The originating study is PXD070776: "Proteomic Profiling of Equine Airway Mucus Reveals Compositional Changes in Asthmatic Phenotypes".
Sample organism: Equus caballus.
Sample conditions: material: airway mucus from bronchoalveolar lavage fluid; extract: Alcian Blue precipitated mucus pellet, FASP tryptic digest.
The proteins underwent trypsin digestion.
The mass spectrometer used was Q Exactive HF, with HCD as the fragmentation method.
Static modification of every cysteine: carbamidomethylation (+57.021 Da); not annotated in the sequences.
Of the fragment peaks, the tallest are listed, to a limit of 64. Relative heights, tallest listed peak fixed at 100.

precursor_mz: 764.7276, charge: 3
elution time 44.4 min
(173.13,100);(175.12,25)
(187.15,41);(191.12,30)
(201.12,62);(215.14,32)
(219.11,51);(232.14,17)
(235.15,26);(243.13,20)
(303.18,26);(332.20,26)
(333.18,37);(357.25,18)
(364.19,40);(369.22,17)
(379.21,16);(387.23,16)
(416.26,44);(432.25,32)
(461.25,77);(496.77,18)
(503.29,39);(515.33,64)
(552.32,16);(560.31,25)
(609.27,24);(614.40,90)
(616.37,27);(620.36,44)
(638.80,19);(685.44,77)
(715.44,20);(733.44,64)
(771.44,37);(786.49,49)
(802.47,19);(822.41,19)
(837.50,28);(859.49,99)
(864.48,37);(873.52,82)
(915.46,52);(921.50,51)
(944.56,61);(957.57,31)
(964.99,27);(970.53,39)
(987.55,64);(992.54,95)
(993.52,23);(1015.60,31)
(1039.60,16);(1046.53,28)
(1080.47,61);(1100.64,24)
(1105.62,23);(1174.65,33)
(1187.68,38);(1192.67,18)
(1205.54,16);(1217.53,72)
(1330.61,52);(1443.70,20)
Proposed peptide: SLYVSVTVILHSGSDMVEAER (90%)
Modifications: none
Precursor error: +6.2 ppm
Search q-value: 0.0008
Observed mass: 2291.161 Da
Residues the ladder does not order: S1-L2, S5-V6, T7-V8, S12-E20
Fragment ions:
173.13	a2
175.12	y1
201.12	b2
364.19	b3
387.23	internal-VSVT
609.27	y11^2
822.41	y15^2
915.46	y17^2
944.56	b9-H2O
964.99	y18^2
1046.53	y19^2
1080.47	y10
1217.53	y11
1330.61	y12
1443.70	y13
Likely also present: AFLEVNEEGSEAAASTAVVIAGR, 3+, precursor 764.39. Ions: b2 219.11, y2 232.14, y3 303.18, b3 332.20, y4 416.26, y5 515.33, b5 560.31, y6 614.40, y7 685.44, y8 786.49, y9 873.52, y11 1015.60, b11 1205.54